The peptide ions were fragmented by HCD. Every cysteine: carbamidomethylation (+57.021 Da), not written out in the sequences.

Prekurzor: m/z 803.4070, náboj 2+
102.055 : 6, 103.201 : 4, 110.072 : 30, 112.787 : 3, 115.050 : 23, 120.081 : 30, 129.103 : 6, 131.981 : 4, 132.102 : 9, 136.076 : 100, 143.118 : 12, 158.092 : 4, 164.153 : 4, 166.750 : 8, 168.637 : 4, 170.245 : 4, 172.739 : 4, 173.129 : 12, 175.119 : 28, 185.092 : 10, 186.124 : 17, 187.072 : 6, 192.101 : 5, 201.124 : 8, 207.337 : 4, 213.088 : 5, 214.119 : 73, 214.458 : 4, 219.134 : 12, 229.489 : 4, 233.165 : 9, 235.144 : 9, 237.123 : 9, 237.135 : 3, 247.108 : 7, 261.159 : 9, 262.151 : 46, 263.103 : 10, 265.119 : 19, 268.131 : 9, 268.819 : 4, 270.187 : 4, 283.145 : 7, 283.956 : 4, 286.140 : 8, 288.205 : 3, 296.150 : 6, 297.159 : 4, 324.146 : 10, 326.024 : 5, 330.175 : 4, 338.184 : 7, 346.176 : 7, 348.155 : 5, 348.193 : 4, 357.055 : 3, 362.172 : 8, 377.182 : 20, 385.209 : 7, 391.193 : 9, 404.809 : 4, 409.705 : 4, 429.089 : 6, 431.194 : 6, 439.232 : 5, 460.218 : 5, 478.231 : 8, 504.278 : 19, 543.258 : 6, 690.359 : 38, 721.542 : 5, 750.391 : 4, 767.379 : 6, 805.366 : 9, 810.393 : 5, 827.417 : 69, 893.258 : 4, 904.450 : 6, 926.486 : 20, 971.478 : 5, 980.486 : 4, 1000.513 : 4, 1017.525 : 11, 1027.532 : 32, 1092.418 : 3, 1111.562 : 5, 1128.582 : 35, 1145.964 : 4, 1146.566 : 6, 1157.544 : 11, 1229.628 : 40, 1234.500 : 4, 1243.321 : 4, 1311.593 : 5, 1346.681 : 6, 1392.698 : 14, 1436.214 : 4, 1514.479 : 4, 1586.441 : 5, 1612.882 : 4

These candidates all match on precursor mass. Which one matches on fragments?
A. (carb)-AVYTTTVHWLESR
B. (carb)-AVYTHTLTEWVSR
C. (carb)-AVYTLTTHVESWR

Final answer: A, (carb)-AVYTTTVHWLESR.

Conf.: 0.99
Marked peaks: 102.055: imm. E, 110.072: imm. H, 115.050: b1, 136.076: imm. Y, 158.092: y1-NH3, 173.129: int TV-CO, 175.119: y1, 186.124: a2, 201.124: int TV, 214.119: b2, 237.123: int YT-CO, 237.135: int VH, 247.108: int YT-H2O, 262.151: y2, 265.119: int YT, 296.150: int HW-CO, 324.146: int HW, 338.184: int TVH, 377.182: b3, 391.193: y3, 439.232: int TTVH, 460.218: b4-H2O, 478.231: b4, 504.278: y4, 690.359: y5, 810.393: y6-NH3, 827.417: y6, 926.486: y7, 1027.532: y8, 1111.562: y9-NH3, 1128.582: y9, 1229.628: y10, 1392.698: y11